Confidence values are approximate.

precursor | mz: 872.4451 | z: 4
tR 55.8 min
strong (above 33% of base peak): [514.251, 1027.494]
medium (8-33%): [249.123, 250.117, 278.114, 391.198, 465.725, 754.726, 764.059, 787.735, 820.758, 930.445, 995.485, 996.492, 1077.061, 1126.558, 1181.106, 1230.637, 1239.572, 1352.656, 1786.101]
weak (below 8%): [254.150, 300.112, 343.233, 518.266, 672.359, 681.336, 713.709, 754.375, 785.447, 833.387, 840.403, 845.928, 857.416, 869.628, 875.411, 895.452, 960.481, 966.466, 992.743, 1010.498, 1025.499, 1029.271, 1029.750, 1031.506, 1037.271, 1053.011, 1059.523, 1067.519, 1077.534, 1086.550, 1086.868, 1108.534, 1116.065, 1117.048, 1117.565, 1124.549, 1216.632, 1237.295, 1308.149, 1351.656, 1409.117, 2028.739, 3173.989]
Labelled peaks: b3 = 343.233; y8 2+ = 465.725; y9 2+ = 514.251; b6 = 672.359; b21 3+ = 764.059; b7 = 785.447; b22 3+ = 787.735; b23 3+ = 820.758; y7 = 833.387; y8 = 930.445; y9 = 1027.494; b20 2+ = 1077.061; y30 3+ = 1086.550; y10-H2O = 1108.534; y10 = 1126.558; b22 2+ = 1181.106; b23 2+ = 1230.637; y24 2+ = 1308.149; y25 2+ = 1351.656
Possible peptides: {"TKLEEALSPEVLELRNESGGHAVPPGSETHFR": "90%"}
Chemical formula: C151H240N44O51
Calculated mass: 3485.7539 Da
Error: -0.7 ppm
Share of listed intensity explained: 54%
Organism: Homo sapiens
Neutral mass: 3485.751 Da

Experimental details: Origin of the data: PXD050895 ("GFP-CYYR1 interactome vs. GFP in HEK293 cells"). The specimen is from Homo sapiens. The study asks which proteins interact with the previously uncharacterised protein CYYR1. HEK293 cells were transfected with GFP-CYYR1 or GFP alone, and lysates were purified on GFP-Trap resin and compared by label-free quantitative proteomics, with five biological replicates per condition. Experimental condition: strain: HEK293; material: cell lysate; extract: GFP-Trap affinity pull-down. Protease for the digest: trypsin. For these measurements the instrument was Q Exactive HF-X and fragmentation was done by HCD.